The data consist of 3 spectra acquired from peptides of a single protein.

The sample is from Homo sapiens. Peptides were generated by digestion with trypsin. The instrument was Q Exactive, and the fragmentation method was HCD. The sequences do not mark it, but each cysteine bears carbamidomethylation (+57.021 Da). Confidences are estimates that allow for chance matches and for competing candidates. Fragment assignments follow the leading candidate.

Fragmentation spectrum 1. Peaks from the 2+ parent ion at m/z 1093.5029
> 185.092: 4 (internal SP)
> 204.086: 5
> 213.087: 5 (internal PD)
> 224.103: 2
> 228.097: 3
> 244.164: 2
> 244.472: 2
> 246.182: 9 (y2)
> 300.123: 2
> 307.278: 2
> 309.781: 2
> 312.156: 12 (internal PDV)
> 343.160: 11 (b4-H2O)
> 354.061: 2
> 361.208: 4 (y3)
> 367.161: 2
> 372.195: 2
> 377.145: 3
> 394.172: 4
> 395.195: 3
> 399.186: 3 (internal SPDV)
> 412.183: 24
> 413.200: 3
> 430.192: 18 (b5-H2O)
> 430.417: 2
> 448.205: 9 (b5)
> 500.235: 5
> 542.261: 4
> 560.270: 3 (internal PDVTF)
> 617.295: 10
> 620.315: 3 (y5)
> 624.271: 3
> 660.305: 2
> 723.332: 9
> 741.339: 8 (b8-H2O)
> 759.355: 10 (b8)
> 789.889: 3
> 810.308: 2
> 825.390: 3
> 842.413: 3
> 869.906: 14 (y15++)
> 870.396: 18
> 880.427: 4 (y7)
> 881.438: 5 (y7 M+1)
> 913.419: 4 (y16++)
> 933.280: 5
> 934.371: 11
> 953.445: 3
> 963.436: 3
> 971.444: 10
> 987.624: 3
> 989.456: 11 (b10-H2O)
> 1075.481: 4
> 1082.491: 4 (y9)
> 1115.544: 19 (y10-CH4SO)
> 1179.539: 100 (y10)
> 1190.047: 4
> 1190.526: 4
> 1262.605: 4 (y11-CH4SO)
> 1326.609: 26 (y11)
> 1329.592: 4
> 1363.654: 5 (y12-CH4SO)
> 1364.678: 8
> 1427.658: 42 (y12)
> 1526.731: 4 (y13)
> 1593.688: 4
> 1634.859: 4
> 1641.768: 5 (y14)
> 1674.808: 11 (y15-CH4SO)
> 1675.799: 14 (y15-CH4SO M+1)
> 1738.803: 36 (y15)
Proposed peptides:
- GTTTSPDVTFPSDLM[+15.9949]CVDVK	99%

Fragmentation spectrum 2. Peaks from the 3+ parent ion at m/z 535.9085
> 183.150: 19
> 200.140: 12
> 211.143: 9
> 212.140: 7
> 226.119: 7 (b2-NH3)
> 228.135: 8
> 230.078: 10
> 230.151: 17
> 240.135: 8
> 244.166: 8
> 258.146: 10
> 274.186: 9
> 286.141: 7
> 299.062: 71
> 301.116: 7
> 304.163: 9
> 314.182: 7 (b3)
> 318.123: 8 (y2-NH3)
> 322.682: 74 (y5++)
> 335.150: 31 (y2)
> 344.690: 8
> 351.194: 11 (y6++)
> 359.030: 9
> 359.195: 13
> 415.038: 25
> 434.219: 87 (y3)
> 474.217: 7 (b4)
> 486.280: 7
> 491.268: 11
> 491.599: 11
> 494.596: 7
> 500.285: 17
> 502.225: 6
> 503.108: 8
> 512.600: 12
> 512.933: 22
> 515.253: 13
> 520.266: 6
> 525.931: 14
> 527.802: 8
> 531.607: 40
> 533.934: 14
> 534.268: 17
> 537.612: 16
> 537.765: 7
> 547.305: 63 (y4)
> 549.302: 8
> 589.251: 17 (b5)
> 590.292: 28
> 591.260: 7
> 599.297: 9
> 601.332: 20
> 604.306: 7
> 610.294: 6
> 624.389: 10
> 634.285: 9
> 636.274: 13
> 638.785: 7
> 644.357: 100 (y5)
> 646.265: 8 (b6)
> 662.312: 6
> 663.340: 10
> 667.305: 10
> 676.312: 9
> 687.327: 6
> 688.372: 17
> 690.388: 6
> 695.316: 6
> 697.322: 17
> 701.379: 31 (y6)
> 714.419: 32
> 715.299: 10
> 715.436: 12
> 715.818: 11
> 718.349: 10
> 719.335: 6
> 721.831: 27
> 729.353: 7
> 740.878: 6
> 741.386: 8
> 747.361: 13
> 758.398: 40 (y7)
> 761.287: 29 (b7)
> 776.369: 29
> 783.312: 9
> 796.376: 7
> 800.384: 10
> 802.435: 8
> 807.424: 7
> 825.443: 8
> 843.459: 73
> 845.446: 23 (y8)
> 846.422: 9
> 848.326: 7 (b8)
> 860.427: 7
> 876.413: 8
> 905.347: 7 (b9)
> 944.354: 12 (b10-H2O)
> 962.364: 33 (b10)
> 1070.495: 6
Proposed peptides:
- KNACN[+0.9840]GDSGGPLVCR	98%

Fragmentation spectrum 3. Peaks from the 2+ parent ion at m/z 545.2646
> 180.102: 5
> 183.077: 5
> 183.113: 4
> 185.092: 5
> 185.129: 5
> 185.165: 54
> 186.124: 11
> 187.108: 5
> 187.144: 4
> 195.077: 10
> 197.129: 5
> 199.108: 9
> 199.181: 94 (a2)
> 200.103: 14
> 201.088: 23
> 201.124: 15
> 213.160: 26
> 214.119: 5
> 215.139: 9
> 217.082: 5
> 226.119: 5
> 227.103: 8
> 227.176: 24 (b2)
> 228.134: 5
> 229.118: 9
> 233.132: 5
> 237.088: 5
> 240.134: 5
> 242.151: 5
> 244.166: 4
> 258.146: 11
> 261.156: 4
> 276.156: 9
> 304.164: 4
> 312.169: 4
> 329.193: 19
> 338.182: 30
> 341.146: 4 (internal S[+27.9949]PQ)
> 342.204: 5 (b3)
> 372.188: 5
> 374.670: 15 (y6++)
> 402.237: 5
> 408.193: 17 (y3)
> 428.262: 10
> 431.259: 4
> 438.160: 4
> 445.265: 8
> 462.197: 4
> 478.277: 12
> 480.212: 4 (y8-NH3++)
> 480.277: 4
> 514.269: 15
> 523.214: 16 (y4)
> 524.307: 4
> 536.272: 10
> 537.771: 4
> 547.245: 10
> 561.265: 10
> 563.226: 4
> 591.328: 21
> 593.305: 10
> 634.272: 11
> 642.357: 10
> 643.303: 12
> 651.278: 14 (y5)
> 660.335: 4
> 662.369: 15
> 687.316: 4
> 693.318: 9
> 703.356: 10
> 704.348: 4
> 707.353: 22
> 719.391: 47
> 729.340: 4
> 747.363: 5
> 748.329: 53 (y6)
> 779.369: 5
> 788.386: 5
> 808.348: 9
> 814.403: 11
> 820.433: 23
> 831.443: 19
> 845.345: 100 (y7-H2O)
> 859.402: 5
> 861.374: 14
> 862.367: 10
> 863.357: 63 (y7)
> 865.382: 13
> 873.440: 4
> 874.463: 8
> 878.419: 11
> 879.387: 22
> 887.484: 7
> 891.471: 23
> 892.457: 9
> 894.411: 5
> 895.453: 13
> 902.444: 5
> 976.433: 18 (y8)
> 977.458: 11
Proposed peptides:
- LIS[+27.9949]PQDCTK	90%

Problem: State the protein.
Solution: Kallikrein-7 (KLK7, P49862).

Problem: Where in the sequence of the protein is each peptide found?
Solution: GTTTSPDVTFPSDLMCVDVK (150-169), LISPQDCTK (170-178), KNACNGDSGGPLVCR (198-212).

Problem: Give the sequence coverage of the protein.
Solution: 44 of 253 residues covered (17%).